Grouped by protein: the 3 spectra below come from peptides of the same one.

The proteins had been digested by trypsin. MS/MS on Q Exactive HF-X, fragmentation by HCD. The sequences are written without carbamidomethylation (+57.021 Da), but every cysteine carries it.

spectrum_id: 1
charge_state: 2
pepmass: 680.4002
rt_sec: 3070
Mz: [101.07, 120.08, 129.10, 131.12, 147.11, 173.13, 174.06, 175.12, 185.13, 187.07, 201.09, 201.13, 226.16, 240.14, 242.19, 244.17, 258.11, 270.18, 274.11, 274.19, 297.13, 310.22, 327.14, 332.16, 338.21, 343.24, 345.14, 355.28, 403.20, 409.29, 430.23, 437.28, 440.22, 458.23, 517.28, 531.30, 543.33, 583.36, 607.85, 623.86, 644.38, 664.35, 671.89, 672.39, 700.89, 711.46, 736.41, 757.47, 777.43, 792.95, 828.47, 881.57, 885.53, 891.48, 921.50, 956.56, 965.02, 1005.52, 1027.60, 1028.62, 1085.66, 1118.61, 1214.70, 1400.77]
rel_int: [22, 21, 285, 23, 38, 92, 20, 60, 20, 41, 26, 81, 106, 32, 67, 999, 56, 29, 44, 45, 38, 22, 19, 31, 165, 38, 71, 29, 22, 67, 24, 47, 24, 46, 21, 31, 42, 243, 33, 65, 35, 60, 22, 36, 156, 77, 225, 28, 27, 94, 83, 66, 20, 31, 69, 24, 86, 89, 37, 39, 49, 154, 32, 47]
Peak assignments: 175.12 = y1, 274.19 = y2, 517.28 = y4, 664.35 = y5, 777.43 = y6, 891.48 = y7, 1005.52 = y8, 1118.61 = y9, 623.86 = y10 2+, 242.19 = b2, 355.28 = b3, 583.36 = b5, 671.89 = precursor-NH3 2+, 120.08 = imm(F)
Sequence: LKLNNLFNEVR (near certain, 99%)

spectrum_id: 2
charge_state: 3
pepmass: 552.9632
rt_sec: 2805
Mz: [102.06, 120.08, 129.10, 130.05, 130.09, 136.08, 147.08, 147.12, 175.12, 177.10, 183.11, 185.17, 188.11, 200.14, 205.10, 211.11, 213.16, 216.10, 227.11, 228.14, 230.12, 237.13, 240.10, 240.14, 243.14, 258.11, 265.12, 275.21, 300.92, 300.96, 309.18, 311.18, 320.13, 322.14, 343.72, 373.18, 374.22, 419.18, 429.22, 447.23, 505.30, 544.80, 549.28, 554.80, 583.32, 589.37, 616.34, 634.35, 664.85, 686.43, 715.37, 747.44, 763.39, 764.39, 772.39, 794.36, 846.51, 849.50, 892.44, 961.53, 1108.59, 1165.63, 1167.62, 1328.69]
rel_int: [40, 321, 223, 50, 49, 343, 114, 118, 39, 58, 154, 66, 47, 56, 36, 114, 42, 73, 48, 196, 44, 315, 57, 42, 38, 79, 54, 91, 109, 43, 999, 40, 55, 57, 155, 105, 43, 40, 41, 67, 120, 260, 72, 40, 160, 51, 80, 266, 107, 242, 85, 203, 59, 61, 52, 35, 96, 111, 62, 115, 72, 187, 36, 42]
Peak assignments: 147.12 = y1, 275.21 = y2, 505.30 = y4, 634.35 = y5, 747.44 = y6, 374.22 = y6 2+, 846.51 = y7, 961.53 = y8, 554.80 = y9 2+, 1165.63 = y10, 583.32 = y10 2+, 1328.69 = y11, 664.85 = y11 2+, 715.37 = y12 2+, 772.39 = y13 2+, 228.14 = b2, 549.28 = b5, 129.10 = y1-H2O, 130.09 = y1-NH3, 616.34 = y5-H2O, 763.39 = y13-H2O 2+, 211.11 = b2-NH3, 311.18 = b3-H2O, 892.44 = b8-H2O, 200.14 = a2, 177.10 = internal GF-CO, 185.17 = internal VI-CO, 188.11 = internal NT-CO, 205.10 = internal GF, 213.16 = internal VI, 216.10 = internal NT, 237.13 = internal TY-CO, 243.14 = internal IE, 265.12 = internal TY, 320.13 = internal GFD, 322.14 = internal TYG, 102.06 = imm(E), 120.08 = imm(F), 136.08 = imm(Y)
Sequence: LNTYGFDVIETEKK (near certain, 99%)

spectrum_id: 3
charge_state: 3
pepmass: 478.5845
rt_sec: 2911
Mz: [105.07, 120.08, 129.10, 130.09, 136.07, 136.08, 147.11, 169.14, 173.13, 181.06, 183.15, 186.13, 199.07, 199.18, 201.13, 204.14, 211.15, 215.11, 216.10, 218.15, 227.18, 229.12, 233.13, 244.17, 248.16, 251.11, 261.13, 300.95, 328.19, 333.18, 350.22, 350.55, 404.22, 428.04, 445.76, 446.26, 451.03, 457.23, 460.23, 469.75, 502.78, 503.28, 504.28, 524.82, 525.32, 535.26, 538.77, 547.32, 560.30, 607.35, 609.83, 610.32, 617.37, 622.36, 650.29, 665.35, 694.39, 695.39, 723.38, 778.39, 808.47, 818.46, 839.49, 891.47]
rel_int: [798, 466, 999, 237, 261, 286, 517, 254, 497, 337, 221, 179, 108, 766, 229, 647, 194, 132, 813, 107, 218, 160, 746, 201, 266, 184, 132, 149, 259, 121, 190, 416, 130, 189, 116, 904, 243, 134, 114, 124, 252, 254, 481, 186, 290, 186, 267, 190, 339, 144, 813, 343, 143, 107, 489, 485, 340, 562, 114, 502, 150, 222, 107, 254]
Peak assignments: 147.11 = y1, 204.14 = y2, 333.18 = y3, 404.22 = y4, 535.26 = y5, 650.29 = y6, 778.39 = y7, 891.47 = y8, 502.78 = y9 2+, 560.30 = y10 2+, 609.83 = y11 2+, 216.10 = b2, 129.10 = y1-H2O, 130.09 = y1-NH3, 186.13 = y2-H2O, 665.35 = y12-NH3 2+, 199.07 = b2-NH3, 328.19 = internal VDL, 503.28 = y9 2+ isotope
Sequence: SQVDLLKDMAEGK (very likely, 90%)

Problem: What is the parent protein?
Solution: Uncharacterized protein (RAK27_03275, A0AAW9JSW1, Carnobacterium maltaromaticum).

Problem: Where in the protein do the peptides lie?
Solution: LNTYGFDVIETEKK (149-162), LKLNNLFNEVR (239-249), SQVDLLKDMAEGK (250-262).

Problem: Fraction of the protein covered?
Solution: 14% of the sequence (38 out of 265 residues).